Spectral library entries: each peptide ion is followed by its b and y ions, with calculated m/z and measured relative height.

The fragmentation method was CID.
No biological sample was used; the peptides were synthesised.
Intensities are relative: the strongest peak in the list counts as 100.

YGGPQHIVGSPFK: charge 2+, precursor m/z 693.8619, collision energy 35
221.09 1 b2
278.11 2 b3
294.18 6 y2
320.65 1 b6++
374.22 2 y7++
375.17 1 b4
377.19 1 b7++
391.23 46 y3
426.72 1 b8++
442.75 3 y8++
455.23 1 b9++
478.27 16 y4
498.75 5 b10++
503.22 7 b5
535.29 58 y5
547.27 4 b11++
555.31 37 y10++
583.82 100 y11++
612.33 55 y12++
620.81 1 b12++
634.36 61 y6
640.28 28 b6
747.44 39 y7
753.37 48 b7
852.44 65 b8
884.50 45 y8
909.46 15 b9
996.49 49 b10
1012.56 4 y9
1093.54 2 b11
1109.61 4 y10
1166.63 2 y11
1223.65 4 y12
1240.61 18 b12

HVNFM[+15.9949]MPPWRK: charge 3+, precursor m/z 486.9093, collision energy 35
147.11 3 y1
152.11 1 y2++
176.09 1 b3++
237.13 8 b2
245.15 2 y3++
249.63 3 b4++
293.68 8 y4++
303.21 3 y2
323.14 37 b5++
342.20 65 y5++
351.18 7 b3
388.66 6 b6++
407.72 14 y6++
437.19 6 b7++
481.24 25 y7++
489.29 1 y3
498.25 38 b4
554.78 4 y8++
586.35 49 y4
611.80 49 y9++
645.28 53 b5
656.81 11 b10++
661.33 29 y10++
683.40 100 y5
776.32 34 b6
814.44 11 y6
873.37 1 b7
961.47 1 y7
970.43 1 b8
1108.54 1 y8
1156.51 1 b9

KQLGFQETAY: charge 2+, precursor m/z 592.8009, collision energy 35
182.08 35 y1
253.12 36 y2
257.16 5 b2
354.17 12 y3
370.24 23 b3
427.27 10 b4
466.75 18 b8++
483.21 24 y4
502.26 100 b9++
574.33 86 b5
611.27 32 y5
702.39 38 b6
758.34 7 y6
815.36 15 y7
831.44 35 b7
928.44 20 y8
932.48 68 b8
1003.52 100 b9
1056.50 1 y9

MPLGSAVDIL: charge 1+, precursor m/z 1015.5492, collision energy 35
342.18 3 b3
399.21 3 b4
459.28 1 y4
486.24 7 b5
530.32 2 y5
557.28 11 b6
617.35 2 y6
656.34 25 b7
674.37 7 y7
771.37 63 b8
787.46 2 y8
884.45 100 b9
884.51 100 y9